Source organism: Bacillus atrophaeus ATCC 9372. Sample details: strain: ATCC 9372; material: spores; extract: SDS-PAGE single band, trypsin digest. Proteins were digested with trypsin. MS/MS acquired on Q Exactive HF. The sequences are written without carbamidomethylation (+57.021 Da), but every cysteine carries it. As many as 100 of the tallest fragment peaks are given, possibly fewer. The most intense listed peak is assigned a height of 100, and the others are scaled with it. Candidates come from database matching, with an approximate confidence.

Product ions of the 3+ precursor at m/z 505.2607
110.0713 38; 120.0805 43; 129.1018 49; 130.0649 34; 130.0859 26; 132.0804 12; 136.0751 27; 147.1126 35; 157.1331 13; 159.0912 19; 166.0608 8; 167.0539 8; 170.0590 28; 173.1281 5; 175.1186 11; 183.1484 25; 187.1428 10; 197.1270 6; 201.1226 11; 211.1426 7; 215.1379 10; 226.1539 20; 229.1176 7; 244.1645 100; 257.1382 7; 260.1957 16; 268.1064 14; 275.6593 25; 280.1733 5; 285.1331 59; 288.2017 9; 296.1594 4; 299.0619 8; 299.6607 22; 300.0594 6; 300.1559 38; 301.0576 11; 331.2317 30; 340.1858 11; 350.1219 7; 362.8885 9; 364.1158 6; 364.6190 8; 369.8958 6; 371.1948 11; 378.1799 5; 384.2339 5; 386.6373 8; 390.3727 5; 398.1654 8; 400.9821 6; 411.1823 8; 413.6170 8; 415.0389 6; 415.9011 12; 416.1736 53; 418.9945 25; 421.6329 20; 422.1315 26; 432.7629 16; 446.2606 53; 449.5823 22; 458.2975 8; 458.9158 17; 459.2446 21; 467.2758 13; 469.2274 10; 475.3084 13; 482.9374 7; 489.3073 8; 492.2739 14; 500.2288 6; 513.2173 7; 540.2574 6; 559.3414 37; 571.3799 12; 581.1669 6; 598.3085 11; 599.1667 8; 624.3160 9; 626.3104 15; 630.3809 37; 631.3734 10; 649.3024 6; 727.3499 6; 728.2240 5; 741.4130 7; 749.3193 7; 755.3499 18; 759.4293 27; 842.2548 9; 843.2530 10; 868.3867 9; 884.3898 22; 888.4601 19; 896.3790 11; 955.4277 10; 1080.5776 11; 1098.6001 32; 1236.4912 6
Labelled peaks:
ion	m/z
imm. H	110.0713
imm. F	120.0805
y1-H2O	129.1018
y1-NH3	130.0859
y1	147.1126
y2	260.1957
y5++	280.1733
int. ALD	300.1559
y3	331.2317
int. PIE	340.1858
b6++	378.1799
b3-H2O	398.1654
b3	416.1736
y4	446.2606
int. PIEE	469.2274
y9-H2O++	492.2739
y5	559.3414
b5	626.3104
y6	630.3809
y7-H2O	741.4130
b6	755.3499
y7	759.4293
b7	884.3898
y8	888.4601
b8	955.4277
y10-H2O	1080.5776
y10	1098.6001
Possible peptides: {"MFHPIEEALDALK": "very strong, 99%"}
Formula: C69H108N16O20S | Precursor error: -2.9 ppm | Bonds covered: 9 of 12 | Measured neutral mass: 1512.760 Da